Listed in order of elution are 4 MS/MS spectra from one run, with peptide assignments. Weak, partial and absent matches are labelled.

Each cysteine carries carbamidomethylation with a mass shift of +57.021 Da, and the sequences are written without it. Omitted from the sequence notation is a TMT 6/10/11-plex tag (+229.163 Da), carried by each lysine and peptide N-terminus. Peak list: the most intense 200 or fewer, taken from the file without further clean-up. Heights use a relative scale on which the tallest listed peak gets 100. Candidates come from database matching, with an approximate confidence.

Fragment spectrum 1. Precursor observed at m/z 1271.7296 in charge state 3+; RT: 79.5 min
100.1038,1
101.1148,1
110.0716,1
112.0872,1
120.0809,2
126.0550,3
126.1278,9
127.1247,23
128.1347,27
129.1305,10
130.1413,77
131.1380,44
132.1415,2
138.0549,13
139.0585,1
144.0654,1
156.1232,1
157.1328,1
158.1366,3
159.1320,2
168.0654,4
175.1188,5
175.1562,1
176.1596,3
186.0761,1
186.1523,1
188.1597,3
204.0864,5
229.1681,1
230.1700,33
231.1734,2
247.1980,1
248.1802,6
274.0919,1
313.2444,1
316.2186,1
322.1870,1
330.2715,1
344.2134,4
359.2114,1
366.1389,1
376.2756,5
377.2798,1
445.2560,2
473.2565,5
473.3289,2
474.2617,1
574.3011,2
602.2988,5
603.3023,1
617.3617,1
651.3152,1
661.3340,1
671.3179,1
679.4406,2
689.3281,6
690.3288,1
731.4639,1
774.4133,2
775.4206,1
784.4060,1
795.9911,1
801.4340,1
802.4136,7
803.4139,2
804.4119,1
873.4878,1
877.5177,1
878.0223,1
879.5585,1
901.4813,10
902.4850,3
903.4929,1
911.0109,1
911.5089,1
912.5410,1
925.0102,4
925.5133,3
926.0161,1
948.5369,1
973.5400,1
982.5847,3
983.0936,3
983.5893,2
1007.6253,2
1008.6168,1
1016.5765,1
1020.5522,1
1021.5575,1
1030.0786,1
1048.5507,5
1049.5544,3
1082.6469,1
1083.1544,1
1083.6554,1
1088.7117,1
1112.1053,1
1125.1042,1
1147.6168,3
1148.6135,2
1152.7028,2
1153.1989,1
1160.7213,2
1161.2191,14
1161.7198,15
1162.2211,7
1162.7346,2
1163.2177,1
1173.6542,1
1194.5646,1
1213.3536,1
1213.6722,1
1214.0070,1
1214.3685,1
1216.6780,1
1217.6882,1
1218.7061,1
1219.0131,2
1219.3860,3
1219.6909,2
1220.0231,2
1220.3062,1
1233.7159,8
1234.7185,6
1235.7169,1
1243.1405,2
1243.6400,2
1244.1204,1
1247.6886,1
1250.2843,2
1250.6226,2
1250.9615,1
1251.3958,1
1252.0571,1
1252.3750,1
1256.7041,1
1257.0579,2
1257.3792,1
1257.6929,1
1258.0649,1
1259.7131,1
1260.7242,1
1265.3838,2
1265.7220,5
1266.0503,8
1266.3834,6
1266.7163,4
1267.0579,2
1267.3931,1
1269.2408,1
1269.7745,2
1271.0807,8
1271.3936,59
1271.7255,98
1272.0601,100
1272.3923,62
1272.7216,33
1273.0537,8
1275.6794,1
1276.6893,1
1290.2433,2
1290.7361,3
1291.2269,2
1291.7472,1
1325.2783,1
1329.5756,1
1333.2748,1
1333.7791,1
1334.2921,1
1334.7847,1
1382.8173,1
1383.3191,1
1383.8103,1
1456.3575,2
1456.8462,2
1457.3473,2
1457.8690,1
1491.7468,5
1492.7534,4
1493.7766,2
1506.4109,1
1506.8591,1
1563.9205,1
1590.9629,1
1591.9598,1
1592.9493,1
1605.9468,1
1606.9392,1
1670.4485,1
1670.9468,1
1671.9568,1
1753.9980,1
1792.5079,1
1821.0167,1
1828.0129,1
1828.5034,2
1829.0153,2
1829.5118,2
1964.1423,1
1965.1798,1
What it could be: {"NEESLVFVQTDKPIYKPEQTVKFR with an M+1 precursor": 0.99}
Mods: only the fixed ones
Formula: C164[13C]16H287N37[15N]4O48
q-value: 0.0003
Ions assigned: [(112.0872, "imm(R-NH3)"), (120.0809, "imm(F)"), (126.1278, "tag reporter"), (127.1247, "tag reporter"), (128.1347, "tag reporter"), (129.1305, "tag reporter"), (130.1413, "tag reporter"), (131.1380, "tag reporter"), (132.1415, "tag reporter+i"), (175.1188, "y(1)"), (230.1700, "cleaved tag"), (231.1734, "cleaved tag+i"), (316.2186, "a(1)"), (322.1870, "y(2)"), (344.2134, "b(1)"), (445.2560, "a(2)"), (473.2565, "b(2)"), (474.2617, "b(2)+i"), (574.3011, "a(3)"), (602.2988, "b(3)"), (603.3023, "b(3)+i"), (617.3617, "y(8)²⁺"), (661.3340, "a(4)"), (671.3179, "b(4)-H2O"), (679.4406, "y(3)"), (689.3281, "b(4)"), (690.3288, "b(4)+i"), (731.4639, "int KPIY"), (774.4133, "a(5)"), (775.4206, "a(5)+i"), (784.4060, "b(5)-H2O"), (795.9911, "y(9)²⁺"), (802.4136, "b(5)"), (803.4139, "b(5)+i"), (804.4119, "b(5)+2i"), (873.4878, "a(6)"), (877.5177, "y(10)²⁺"), (878.0223, "y(10)²⁺+i"), (879.5585, "y(5)"), (901.4813, "b(6)"), (902.4850, "b(6)+i"), (903.4929, "b(6)+2i"), (925.0102, "b(12)²⁺"), (925.5133, "b(12)²⁺+i"), (926.0161, "b(12)²⁺+2i"), (973.5400, "b(13)²⁺"), (982.5847, "y(12)²⁺"), (983.0936, "y(12)²⁺+i"), (983.5893, "y(12)²⁺+2i"), (1007.6253, "y(6)"), (1020.5522, "a(7)"), (1021.5575, "a(7)+i"), (1030.0786, "b(14)²⁺"), (1048.5507, "b(7)"), (1049.5544, "b(7)+i"), (1147.6168, "b(8)"), (1148.6135, "b(8)+i"), (1152.7028, "y(13)-NH3²⁺"), (1153.1989, "y(13)-NH3²⁺+i"), (1161.2191, "y(13)²⁺"), (1161.7198, "y(13)²⁺+i"), (1162.2211, "y(13)²⁺+2i"), (1216.6780, "y(8)-NH3"), (1217.6882, "y(8)-NH3+i"), (1233.7159, "y(8)"), (1234.7185, "y(8)+i"), (1235.7169, "y(8)+2i"), (1247.6886, "a(9)"), (1265.3838, "p-H2O³⁺"), (1265.7220, "p-NH3³⁺"), (1266.0503, "p-NH3³⁺+i"), (1266.3834, "p-NH3³⁺+2i"), (1266.7163, "p-NH3³⁺+3i"), (1269.2408, "y(15)²⁺"), (1271.3936, "p³⁺"), (1271.7255, "p³⁺+i"), (1272.0601, "p³⁺+2i"), (1272.3923, "p³⁺+3i"), (1275.6794, "b(9)"), (1276.6893, "b(9)+i"), (1290.2433, "b(16)²⁺"), (1290.7361, "b(16)²⁺+i"), (1291.2269, "b(16)²⁺+2i"), (1333.2748, "y(16)²⁺"), (1333.7791, "y(16)²⁺+i"), (1334.2921, "y(16)²⁺+2i"), (1334.7847, "y(16)²⁺+3i"), (1382.8173, "y(17)²⁺"), (1383.3191, "y(17)²⁺+i"), (1383.8103, "y(17)²⁺+2i"), (1456.3575, "y(18)²⁺"), (1491.7468, "b(11)"), (1492.7534, "b(11)+i"), (1590.9629, "y(9)"), (1591.9598, "y(9)+i"), (1605.9468, "y(21)²⁺"), (1670.4485, "y(22)²⁺"), (1670.9468, "y(22)²⁺+i")]

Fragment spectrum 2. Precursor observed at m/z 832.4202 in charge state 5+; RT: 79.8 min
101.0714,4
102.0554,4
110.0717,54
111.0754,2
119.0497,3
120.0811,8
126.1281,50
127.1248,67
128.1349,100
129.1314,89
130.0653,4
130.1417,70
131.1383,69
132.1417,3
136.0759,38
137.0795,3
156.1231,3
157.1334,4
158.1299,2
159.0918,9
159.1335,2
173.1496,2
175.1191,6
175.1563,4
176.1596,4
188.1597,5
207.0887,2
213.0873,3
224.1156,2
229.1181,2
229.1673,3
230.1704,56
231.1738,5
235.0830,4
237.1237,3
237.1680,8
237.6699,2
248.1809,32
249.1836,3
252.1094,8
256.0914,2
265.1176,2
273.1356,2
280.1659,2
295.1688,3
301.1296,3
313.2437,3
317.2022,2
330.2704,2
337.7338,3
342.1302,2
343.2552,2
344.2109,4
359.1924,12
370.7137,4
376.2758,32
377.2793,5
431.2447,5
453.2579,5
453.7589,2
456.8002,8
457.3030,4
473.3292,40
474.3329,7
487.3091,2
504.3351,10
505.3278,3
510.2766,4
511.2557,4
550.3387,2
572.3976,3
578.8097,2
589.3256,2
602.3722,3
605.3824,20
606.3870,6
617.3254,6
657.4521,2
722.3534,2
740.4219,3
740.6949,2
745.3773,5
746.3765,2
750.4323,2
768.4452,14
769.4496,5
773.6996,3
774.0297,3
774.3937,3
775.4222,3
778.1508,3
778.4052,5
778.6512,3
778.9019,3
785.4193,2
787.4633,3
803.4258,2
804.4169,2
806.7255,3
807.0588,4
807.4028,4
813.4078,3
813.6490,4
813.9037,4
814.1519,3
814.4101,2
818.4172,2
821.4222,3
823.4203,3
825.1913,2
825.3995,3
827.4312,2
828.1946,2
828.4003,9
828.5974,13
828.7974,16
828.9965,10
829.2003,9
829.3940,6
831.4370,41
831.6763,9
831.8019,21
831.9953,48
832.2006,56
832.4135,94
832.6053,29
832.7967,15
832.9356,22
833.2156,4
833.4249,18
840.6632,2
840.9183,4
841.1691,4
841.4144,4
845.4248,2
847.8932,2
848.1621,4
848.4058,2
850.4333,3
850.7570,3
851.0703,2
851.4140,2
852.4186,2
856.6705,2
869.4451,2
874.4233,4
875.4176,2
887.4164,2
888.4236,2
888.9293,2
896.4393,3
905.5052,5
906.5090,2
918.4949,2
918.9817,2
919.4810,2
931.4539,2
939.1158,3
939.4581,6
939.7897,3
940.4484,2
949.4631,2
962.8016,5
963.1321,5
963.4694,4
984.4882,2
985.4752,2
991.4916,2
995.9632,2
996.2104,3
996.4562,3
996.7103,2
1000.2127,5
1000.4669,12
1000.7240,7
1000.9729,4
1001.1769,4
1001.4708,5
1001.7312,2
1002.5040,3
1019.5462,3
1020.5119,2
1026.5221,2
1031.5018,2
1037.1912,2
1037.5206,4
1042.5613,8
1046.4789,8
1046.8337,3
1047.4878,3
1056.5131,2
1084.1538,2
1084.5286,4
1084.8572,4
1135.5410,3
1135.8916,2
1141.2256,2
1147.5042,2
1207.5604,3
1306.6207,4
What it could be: {"NSWQEGDTYTCVVM(ox)HEALHNHYTQKSTSK with an M+3 precursor": 0.35}
Ions assigned: [(101.0714, "imm(Q)"), (102.0554, "imm(E)"), (110.0717, "imm(H)"), (111.0754, "imm(H)+i"), (126.1281, "tag reporter"), (127.1248, "tag reporter"), (128.1349, "tag reporter"), (129.1314, "tag reporter"), (130.1417, "tag reporter"), (131.1383, "tag reporter"), (132.1417, "tag reporter+i"), (136.0759, "imm(Y)"), (137.0795, "imm(Y)+i"), (159.0918, "imm(W)"), (230.1704, "cleaved tag"), (231.1738, "cleaved tag+i"), (344.2109, "b(1)"), (376.2758, "y(1)"), (377.2793, "y(1)+i"), (431.2447, "b(2)"), (589.3256, "a(3)"), (617.3254, "b(3)"), (745.3773, "b(4)"), (746.3765, "b(4)+i"), (750.4323, "int YTQK"), (828.1946, "p-H2O⁵⁺"), (828.4003, "p-NH3⁵⁺"), (828.5974, "p-NH3⁵⁺+i"), (828.7974, "p-NH3⁵⁺+2i"), (828.9965, "p-NH3⁵⁺+3i"), (874.4233, "b(5)"), (931.4539, "b(6)"), (1037.1912, "y(22)³⁺"), (1037.5206, "y(22)³⁺+i"), (1042.5613, "y(14)-H2O²⁺"), (1046.4789, "b(7)"), (1047.4878, "b(7)+i"), (1147.5042, "b(8)")]

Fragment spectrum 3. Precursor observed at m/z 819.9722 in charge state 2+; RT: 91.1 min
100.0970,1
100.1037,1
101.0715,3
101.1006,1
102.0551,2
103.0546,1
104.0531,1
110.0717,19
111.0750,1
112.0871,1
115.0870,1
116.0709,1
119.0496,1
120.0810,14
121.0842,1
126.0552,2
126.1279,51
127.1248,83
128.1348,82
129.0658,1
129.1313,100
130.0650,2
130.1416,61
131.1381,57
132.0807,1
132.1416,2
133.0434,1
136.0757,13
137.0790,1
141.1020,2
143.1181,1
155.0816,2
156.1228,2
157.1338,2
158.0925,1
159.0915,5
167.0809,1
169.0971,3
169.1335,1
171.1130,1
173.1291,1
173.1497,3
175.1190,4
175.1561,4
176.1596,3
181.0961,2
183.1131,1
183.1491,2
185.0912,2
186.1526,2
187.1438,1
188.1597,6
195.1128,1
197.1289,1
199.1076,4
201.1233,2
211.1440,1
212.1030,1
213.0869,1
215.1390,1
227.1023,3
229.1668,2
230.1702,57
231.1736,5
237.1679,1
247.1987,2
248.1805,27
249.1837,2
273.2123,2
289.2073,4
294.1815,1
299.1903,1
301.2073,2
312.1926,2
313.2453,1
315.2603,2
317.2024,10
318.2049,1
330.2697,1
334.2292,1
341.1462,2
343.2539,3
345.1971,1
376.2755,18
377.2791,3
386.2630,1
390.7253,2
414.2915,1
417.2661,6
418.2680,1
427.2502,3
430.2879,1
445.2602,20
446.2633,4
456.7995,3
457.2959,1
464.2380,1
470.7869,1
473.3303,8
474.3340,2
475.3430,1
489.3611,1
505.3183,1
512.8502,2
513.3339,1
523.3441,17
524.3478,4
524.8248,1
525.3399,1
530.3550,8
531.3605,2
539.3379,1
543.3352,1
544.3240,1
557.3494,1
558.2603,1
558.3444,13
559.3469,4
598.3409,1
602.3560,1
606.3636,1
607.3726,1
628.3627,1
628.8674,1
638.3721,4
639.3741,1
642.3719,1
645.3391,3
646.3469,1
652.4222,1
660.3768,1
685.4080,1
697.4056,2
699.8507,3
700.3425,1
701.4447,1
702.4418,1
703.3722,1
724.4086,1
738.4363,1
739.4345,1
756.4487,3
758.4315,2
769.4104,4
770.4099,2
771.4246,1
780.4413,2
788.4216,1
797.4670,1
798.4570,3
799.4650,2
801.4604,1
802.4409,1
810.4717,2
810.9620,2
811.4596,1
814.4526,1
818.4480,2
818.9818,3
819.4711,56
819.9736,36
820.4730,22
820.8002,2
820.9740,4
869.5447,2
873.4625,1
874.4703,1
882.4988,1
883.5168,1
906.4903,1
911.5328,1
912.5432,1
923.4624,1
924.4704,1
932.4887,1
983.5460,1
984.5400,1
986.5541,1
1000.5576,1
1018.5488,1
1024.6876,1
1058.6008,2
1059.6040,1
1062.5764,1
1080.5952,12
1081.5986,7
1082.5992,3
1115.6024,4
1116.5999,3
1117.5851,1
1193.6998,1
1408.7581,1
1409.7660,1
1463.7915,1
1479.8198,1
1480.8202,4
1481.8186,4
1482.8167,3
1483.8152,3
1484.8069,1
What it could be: {"SQLPTIMDFK with an M+1 precursor": 0.99}
Mods: only the fixed ones
Formula: C69[13C]8H126N14[15N]2O20S
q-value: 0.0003
Ions assigned: [(101.0715, "imm(Q)"), (104.0531, "imm(M)"), (120.0810, "imm(F)"), (121.0842, "imm(F)+i"), (126.1279, "tag reporter"), (127.1248, "tag reporter"), (128.1348, "tag reporter"), (129.1313, "tag reporter"), (130.1416, "tag reporter"), (131.1381, "tag reporter"), (132.1416, "tag reporter+i"), (230.1702, "cleaved tag"), (231.1736, "cleaved tag+i"), (289.2073, "a(1)"), (294.1815, "int LPT-H2O"), (312.1926, "int LPT"), (317.2024, "b(1)"), (318.2049, "b(1)+i"), (376.2755, "y(1)"), (377.2791, "y(1)+i"), (417.2661, "a(2)"), (418.2680, "a(2)+i"), (427.2502, "b(2)-H2O"), (445.2602, "b(2)"), (446.2633, "b(2)+i"), (523.3441, "y(2)"), (524.3478, "y(2)+i"), (530.3550, "a(3)"), (531.3605, "a(3)+i"), (558.2603, "int PTIMD"), (558.3444, "b(3)"), (559.3469, "b(3)+i"), (638.3721, "y(3)"), (639.3741, "y(3)+i"), (738.4363, "b(5)-H2O"), (739.4345, "b(5)-H2O+i"), (756.4487, "b(5)"), (769.4104, "y(4)"), (770.4099, "y(4)+i"), (810.4717, "p-H2O²⁺"), (810.9620, "p-NH3²⁺"), (811.4596, "p-NH3²⁺+i"), (819.4711, "p²⁺"), (819.9736, "p²⁺+i"), (820.4730, "p²⁺+2i"), (820.9740, "p²⁺+3i"), (882.4988, "y(5)"), (983.5460, "y(6)"), (1000.5576, "b(7)"), (1062.5764, "y(7)-H2O"), (1080.5952, "y(7)"), (1081.5986, "y(7)+i"), (1082.5992, "y(7)+2i"), (1115.6024, "b(8)"), (1116.5999, "b(8)+i")]

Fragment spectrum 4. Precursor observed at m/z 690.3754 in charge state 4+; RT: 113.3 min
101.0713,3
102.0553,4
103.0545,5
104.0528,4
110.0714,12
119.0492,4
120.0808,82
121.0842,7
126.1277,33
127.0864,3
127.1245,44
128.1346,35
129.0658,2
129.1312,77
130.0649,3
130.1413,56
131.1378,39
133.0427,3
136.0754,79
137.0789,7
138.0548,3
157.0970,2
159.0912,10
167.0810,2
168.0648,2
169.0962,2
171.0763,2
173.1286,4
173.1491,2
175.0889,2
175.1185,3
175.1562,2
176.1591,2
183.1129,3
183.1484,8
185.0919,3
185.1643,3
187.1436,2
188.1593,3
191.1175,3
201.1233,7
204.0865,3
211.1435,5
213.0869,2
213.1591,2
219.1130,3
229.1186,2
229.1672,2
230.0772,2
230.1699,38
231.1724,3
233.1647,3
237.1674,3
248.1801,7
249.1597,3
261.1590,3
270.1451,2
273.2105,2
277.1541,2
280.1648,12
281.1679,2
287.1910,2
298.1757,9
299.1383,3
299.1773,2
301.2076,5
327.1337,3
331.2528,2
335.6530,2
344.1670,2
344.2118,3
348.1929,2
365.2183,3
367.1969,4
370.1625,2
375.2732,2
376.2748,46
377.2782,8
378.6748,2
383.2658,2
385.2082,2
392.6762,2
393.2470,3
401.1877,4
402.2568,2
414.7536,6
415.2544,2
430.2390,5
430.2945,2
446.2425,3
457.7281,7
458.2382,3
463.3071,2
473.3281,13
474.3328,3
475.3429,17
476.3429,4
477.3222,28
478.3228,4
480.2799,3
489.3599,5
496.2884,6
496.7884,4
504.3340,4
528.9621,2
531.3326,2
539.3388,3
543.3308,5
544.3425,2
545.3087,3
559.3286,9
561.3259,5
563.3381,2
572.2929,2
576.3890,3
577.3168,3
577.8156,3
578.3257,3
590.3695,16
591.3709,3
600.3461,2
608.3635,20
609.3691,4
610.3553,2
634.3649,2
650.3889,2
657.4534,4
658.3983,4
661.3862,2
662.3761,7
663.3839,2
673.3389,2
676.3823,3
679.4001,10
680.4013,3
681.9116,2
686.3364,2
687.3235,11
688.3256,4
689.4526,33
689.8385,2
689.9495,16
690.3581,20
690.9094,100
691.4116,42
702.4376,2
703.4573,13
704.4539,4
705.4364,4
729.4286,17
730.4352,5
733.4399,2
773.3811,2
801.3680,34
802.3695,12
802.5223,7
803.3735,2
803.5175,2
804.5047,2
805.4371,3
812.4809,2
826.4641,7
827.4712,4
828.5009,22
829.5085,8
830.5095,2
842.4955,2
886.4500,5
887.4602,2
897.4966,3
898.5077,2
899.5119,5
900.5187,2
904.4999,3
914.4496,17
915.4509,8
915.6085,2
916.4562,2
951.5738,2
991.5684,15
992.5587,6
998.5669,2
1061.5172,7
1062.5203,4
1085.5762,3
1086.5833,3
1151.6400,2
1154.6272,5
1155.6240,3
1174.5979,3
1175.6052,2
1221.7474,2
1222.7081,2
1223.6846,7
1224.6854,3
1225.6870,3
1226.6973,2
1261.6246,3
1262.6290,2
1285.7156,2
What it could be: {"NNNDNIFLSPLSISTAFAMTK with an M+2 precursor": 0.99}
Mods: only the fixed ones
Formula: C117[13C]8H200N28[15N]2O37S
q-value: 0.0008
Ions assigned: [(104.0528, "imm(M)"), (120.0808, "imm(F)"), (121.0842, "imm(F)+i"), (126.1277, "tag reporter"), (127.1245, "tag reporter"), (128.1346, "tag reporter"), (129.1312, "tag reporter"), (130.1413, "tag reporter"), (131.1378, "tag reporter"), (230.1699, "cleaved tag"), (231.1724, "cleaved tag+i"), (280.1648, "int LSP-H2O"), (281.1679, "int LSP-H2O+i"), (298.1757, "int LSP"), (299.1773, "int LSP+i"), (344.2118, "b(1)"), (348.1929, "int FLS"), (376.2748, "y(1)"), (377.2782, "y(1)+i"), (385.2082, "int SPLS"), (477.3222, "y(2)"), (478.3228, "y(2)+i"), (572.2929, "b(3)"), (608.3635, "y(3)"), (609.3691, "y(3)+i"), (661.3862, "y(4)-H2O"), (662.3761, "y(4)-NH3"), (663.3839, "y(4)-NH3+i"), (679.4001, "y(4)"), (680.4013, "y(4)+i"), (687.3235, "b(4)"), (688.3256, "b(4)+i"), (801.3680, "b(5)"), (802.3695, "b(5)+i"), (803.3735, "b(5)+2i"), (826.4641, "y(5)"), (827.4712, "y(5)+i"), (886.4500, "a(6)"), (887.4602, "a(6)+i"), (897.4966, "y(6)"), (898.5077, "y(6)+i"), (899.5119, "y(6)+2i"), (900.5187, "y(6)+3i"), (914.4496, "b(6)"), (915.4509, "b(6)+i"), (916.4562, "b(6)+2i"), (998.5669, "y(7)"), (1061.5172, "b(7)"), (1062.5203, "b(7)+i"), (1085.5762, "y(8)"), (1086.5833, "y(8)+i"), (1174.5979, "b(8)"), (1175.6052, "b(8)+i"), (1261.6246, "b(9)"), (1262.6290, "b(9)+i"), (1285.7156, "y(10)")]

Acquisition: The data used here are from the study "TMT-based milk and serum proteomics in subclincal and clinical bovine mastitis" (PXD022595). The biological source of the sample is Bos taurus. The sample: material: serum. The peptides result from digestion with trypsin. Instrument for these spectra: Q Exactive.